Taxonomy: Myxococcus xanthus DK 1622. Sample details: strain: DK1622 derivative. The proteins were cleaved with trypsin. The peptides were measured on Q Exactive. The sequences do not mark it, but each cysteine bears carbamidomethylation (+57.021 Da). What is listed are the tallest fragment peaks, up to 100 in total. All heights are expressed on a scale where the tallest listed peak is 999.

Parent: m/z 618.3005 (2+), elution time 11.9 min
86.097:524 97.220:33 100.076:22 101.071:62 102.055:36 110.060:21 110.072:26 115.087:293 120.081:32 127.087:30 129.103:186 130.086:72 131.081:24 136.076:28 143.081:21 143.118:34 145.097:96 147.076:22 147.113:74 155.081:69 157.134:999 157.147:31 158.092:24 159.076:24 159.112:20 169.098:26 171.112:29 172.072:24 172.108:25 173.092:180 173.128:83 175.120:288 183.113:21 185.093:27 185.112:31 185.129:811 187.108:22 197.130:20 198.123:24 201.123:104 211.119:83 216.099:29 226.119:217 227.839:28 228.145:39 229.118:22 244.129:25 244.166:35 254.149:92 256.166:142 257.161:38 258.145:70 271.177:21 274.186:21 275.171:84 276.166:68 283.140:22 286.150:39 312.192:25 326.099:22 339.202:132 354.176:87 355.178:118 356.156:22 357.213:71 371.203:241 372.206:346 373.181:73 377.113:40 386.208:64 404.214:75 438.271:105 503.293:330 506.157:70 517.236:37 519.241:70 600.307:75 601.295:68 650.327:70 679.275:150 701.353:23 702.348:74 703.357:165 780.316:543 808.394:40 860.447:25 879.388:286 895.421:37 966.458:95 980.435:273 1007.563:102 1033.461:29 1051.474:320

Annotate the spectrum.
ion	m/z
y1 +K	147.113
y2 +Q	275.171
y3 +E	404.214
y4 +D	519.241
y5 +C	679.275
y6 +T	780.316
y7 +V	879.388
y8 +T	980.435
y9 +A	1051.474
b2 +AL	185.129
b3 +A	256.166
b4 +T	357.213
y1-H2O	129.103
y1-NH3	130.086
y2-H2O	257.161
y2-NH3	258.145
y9-H2O	1033.461
y9-H2O 2+	517.236
b4-H2O	339.202
b5-H2O	438.271
a2	157.134
internal AT-CO	145.097
internal AT-H2O	155.081
internal AT	173.092
internal TV-CO	173.128
internal TV-H2O	183.113
internal TV	201.123
internal TCD	377.113
internal TCDE	506.157
Imm-L/I	86.097
Imm-Q	101.071
Imm-E	102.055

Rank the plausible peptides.
  ALATVTCDEQK (99%)

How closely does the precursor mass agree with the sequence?
Error in ppm: +0.1 (calculated m/z 618.3005).

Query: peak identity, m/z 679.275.
m/z 679.275 = y5; the last 5 residues (CDEQK), charge 1+.